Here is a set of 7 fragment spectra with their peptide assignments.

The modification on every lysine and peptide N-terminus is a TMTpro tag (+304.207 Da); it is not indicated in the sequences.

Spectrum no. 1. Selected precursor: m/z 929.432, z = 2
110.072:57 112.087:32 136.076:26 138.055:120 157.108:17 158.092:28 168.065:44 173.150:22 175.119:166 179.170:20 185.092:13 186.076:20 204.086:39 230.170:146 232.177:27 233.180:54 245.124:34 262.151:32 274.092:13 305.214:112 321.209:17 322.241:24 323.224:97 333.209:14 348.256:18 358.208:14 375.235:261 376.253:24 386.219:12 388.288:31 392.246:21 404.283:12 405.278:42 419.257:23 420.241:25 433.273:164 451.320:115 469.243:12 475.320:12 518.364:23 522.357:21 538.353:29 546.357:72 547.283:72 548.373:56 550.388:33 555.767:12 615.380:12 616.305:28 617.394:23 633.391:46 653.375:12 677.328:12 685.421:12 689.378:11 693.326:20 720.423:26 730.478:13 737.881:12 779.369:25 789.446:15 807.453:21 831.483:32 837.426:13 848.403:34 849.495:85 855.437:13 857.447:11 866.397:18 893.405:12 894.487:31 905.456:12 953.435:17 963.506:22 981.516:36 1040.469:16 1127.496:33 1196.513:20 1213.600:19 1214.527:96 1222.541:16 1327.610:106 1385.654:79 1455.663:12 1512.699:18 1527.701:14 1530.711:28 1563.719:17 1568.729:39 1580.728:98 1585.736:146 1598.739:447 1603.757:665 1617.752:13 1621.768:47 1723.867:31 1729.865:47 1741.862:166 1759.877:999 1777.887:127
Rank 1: QLSSSSSYS[Phospho]GDISR
Reliability: 98%
Could also be: none close
Fragment ions: 112.087 [imm R-NH3], 136.076 [imm Y], 157.108 [y1-H2O], 158.092 [y1-NH3], 175.119 [y1], 245.124 [y2-NH3], 262.151 [y2], 305.214 [tag ion], 358.208 [y3-NH3], 375.235 [y3], 405.278 [a1], 433.273 [b1], 518.364 [a2], 546.357 [b2], 547.283 [y5], 615.380 [b3-H2O], 616.305 [y6-H3PO4], 633.391 [b3], 720.423 [b4], 779.369 [y7-H3PO4], 789.446 [b5-H2O], 807.453 [b5], 866.397 [y8-H3PO4], 894.487 [b6], 953.435 [y9-H3PO4], 963.506 [b7-H2O], 981.516 [b7], 1040.469 [y10-H3PO4], 1127.496 [y11-H3PO4], 1213.600 [b9-H3PO4], 1214.527 [y12-H3PO4], 1327.610 [y13-H3PO4], 1385.654 [b11-H3PO4]

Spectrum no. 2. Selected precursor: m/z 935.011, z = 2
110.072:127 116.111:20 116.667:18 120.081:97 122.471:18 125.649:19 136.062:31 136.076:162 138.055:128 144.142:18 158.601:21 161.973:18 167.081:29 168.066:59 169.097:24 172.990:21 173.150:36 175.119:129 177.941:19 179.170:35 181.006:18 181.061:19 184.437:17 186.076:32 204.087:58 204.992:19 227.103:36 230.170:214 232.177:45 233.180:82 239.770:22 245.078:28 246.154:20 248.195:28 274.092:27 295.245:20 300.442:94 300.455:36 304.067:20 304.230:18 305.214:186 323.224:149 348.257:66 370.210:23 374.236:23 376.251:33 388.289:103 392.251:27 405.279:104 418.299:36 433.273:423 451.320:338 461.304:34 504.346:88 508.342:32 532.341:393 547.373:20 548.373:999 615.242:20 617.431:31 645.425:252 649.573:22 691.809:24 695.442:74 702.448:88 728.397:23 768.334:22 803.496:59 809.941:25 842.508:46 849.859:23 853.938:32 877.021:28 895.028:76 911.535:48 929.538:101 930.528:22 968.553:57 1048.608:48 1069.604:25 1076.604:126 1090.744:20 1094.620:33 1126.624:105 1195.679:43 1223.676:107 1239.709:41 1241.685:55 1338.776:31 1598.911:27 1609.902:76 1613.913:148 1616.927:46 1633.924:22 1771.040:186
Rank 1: QVIGTGS[Phospho]FFPK
Reliability: 99%
Could also be: none close
Fragment ions: 120.081 [imm F], 305.214 [tag ion], 405.279 [a1], 433.273 [b1], 451.320 [y1], 504.346 [a2], 532.341 [b2], 548.373 [y2], 617.431 [a3], 645.425 [b3], 695.442 [y3], 702.448 [b4], 803.496 [b5], 842.508 [y4], 911.535 [y5-H3PO4], 929.538 [b7-H3PO4], 968.553 [y6-H3PO4], 1069.604 [y7-H3PO4], 1076.604 [b8-H3PO4], 1126.624 [y8-H3PO4], 1223.676 [b9-H3PO4], 1239.709 [y9-H3PO4], 1338.776 [y10-H3PO4]

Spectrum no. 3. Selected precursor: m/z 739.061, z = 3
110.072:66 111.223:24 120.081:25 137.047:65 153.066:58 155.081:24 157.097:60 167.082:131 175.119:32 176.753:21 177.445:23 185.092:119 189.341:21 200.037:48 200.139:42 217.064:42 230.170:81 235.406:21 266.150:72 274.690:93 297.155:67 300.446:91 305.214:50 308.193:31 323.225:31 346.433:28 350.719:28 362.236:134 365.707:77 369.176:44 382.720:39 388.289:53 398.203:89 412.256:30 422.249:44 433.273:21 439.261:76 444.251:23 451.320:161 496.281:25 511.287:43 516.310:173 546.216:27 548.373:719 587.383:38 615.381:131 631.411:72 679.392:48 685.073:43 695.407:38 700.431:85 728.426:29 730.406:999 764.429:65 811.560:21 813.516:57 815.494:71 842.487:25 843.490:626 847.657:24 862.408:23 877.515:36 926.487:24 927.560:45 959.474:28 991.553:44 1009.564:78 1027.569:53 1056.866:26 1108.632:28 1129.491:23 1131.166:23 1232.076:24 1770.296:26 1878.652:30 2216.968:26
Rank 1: GPGVDLPSVNLS[Phospho]M[Oxidation]PK
Reliability: 99%
Could also be: none close
Fragment ions: 155.081 [int. PG], 157.097 [int. GV], 167.082 [int. PS-H2O], 185.092 [int. PS], 274.690 [y2(2+)], 305.214 [tag ion], 362.236 [b1], 369.176 [int. PGVD], 382.720 [y4-H3PO4(2+)], 398.203 [int. PSVN], 439.261 [y5-H3PO4(2+)], 451.320 [y1], 496.281 [y6-H3PO4(2+)], 511.287 [int. PSVNL], 516.310 [b3], 548.373 [y2], 587.383 [a4], 615.381 [b4], 631.411 [y3-CH4SO], 695.407 [y3], 730.406 [b5], 764.429 [y4-H3PO4], 815.494 [a6], 843.490 [b6], 862.408 [y4], 877.515 [y5-H3PO4], 991.553 [y6-H3PO4], 1009.564 [b8-H2O], 1027.569 [b8], 1108.632 [b9-H2O]

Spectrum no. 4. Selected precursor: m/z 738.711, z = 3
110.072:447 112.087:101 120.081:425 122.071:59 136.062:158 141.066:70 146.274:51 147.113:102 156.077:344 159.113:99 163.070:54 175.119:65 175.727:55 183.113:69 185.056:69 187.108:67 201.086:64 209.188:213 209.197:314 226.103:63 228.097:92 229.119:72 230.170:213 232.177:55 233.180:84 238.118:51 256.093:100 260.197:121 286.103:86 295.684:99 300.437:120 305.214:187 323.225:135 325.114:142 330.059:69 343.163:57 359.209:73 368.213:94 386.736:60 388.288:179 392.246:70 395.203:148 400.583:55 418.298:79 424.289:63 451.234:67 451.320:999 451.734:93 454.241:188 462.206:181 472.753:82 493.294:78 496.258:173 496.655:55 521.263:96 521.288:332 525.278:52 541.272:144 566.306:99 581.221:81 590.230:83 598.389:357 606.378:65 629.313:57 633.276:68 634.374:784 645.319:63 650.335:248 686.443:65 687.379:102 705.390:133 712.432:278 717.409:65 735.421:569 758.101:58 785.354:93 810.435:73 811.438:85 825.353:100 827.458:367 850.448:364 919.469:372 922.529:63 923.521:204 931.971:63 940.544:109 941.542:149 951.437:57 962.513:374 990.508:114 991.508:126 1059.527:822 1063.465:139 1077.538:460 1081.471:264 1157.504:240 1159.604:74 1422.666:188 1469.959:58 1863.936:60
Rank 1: SELTDS[Phospho]ASVLDNFK
Reliability: 90%
Could also be: SELTDSAS[Phospho]VLDNFK, probability 10%
The doubt is over which residue is modified.
Fragment ions under the best match: 120.081 [imm F], 305.214 [tag ion], 343.163 [int. LDN], 392.246 [b1], 451.320 [y1], 493.294 [a2], 521.288 [b2], 598.389 [y2], 606.378 [a3], 634.374 [b3], 712.432 [y3], 717.409 [b4-H2O], 735.421 [b4], 810.435 [y4-NH3], 827.458 [y4], 850.448 [b5], 919.469 [b6-H3PO4], 922.529 [y5-H2O], 923.521 [y5-NH3], 940.544 [y5], 990.508 [b7-H3PO4], 991.508 [b7-H3PO4 13C], 1077.538 [b8-H3PO4], 1157.504 [b8-H2O]

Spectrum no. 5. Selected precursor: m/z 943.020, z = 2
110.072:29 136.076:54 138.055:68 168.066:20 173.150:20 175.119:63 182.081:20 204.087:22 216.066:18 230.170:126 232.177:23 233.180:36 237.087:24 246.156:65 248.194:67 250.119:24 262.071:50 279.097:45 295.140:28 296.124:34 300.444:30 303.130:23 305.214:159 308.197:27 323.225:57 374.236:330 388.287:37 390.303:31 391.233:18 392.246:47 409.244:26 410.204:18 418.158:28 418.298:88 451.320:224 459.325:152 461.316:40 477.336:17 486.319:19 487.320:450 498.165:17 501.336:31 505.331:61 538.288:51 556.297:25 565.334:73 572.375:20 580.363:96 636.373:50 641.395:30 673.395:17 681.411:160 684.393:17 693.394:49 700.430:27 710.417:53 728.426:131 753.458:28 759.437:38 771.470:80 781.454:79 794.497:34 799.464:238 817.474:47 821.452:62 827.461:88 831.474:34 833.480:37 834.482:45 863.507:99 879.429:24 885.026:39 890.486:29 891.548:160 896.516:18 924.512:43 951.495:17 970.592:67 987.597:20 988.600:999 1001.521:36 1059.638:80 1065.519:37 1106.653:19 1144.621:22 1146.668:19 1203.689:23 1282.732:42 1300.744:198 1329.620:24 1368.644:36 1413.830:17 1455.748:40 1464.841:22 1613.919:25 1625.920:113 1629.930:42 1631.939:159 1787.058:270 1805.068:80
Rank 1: S[Phospho]LPGSAPPLTEK
Reliability: 99%
Could also be: none close
Fragment ions: 305.214 [tag ion], 308.197 [int. PPL], 409.244 [int. PPLT], 410.204 [int. PGSAP], 451.320 [y1], 487.320 [b2-H3PO4], 538.288 [int. PPLTE], 580.363 [y2], 641.395 [b4-H3PO4], 681.411 [y3], 728.426 [b5-H3PO4], 794.497 [y4], 799.464 [b6-H3PO4], 879.429 [b6-H2O], 891.548 [y5], 896.516 [b7-H3PO4], 970.592 [y6-H2O], 988.600 [y6], 1059.638 [y7], 1106.653 [b9-H3PO4], 1146.668 [y8], 1203.689 [y9], 1282.732 [y10-H2O], 1300.744 [y10], 1413.830 [y11]

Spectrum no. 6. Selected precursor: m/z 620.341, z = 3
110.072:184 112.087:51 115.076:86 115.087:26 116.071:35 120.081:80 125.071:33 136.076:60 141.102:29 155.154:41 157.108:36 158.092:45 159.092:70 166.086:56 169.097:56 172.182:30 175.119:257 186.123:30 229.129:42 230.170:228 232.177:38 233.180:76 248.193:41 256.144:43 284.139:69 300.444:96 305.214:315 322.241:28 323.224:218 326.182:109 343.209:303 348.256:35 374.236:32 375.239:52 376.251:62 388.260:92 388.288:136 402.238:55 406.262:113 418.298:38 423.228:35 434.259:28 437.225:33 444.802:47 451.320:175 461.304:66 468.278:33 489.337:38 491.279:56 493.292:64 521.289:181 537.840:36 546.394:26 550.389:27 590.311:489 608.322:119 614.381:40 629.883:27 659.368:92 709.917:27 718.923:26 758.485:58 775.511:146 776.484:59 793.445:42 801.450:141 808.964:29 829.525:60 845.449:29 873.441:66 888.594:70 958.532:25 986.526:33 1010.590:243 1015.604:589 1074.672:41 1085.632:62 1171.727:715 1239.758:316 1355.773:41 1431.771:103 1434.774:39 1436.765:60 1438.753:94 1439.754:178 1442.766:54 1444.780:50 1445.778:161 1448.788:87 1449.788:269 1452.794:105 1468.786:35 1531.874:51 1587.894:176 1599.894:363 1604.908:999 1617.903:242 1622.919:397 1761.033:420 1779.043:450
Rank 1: TDS[Phospho]PWIKPAR
Reliability: 99%
Could also be: none close
Fragment ions: 112.087 [imm R-NH3], 157.108 [y1-H2O], 158.092 [y1-NH3], 159.092 [imm W], 175.119 [y1], 229.129 [y2-NH3], 305.214 [tag ion], 326.182 [y3-NH3], 343.209 [y3], 388.260 [y4(2+)], 406.262 [b1], 444.802 [y5(2+)], 493.292 [a2], 521.289 [b2], 537.840 [y6(2+)], 590.311 [b3-H3PO4], 709.917 [b7-H3PO4(2+)], 758.485 [y4-NH3], 775.511 [y4], 829.525 [int. PWIK], 873.441 [b5-H3PO4], 888.594 [y5], 986.526 [b6-H3PO4], 1074.672 [y6], 1171.727 [y7], 1355.773 [y9-H3PO4]

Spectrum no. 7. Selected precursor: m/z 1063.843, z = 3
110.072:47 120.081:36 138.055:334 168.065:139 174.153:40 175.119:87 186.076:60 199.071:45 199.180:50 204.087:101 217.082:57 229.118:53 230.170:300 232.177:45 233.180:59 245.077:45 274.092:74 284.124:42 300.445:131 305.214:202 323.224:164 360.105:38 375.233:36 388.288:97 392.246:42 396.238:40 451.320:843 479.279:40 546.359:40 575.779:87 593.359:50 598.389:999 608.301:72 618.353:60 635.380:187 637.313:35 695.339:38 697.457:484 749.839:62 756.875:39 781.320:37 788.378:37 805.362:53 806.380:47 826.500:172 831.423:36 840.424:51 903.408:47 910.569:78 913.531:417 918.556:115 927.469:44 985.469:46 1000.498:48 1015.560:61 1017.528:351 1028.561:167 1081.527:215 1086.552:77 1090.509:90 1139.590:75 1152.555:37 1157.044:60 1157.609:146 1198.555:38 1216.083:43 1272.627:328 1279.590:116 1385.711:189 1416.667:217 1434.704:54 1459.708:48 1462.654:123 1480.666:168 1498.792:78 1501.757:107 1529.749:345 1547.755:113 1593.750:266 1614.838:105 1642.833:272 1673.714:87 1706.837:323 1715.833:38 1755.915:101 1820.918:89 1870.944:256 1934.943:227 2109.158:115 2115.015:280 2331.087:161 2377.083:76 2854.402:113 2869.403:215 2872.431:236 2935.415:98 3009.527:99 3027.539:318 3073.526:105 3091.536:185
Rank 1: SSRPSM[Oxidation]DS[Phospho]EGGSLLLDEDSEVFK
Reliability: 95%
Could also be: none close
Fragment ions: 120.081 [imm F], 199.071 [int. SE-H2O], 217.082 [int. SE], 229.118 [int. LD], 245.077 [int. DE], 305.214 [tag ion], 360.105 [int. DED], 392.246 [b1], 451.320 [y1], 479.279 [b2], 575.779 [b8-H3PO4(2+)], 598.389 [y2], 618.353 [b3-NH3], 635.380 [b3], 697.457 [y3], 826.500 [y4], 913.531 [y5], 1017.528 [b7-CH4SO], 1028.561 [y6], 1081.527 [b7], 1139.590 [y7-H2O], 1157.609 [y7], 1272.627 [y8], 1279.590 [b9-H3PO4], 1385.711 [y9], 1480.666 [b12-H3PO4], 1498.792 [y10], 1593.750 [b13-H3PO4], 1673.714 [b13-H2O], 1706.837 [b14-H3PO4], 1934.943 [b16-H3PO4]

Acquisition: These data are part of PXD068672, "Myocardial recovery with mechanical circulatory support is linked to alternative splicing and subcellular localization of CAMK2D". Species sampled: Homo sapiens. Proteins were subjected to digestion with trypsin. Measured on Q Exactive HF-X. Fragment m/z values are singly charged equivalents where a charge could be assigned, and as recorded otherwise.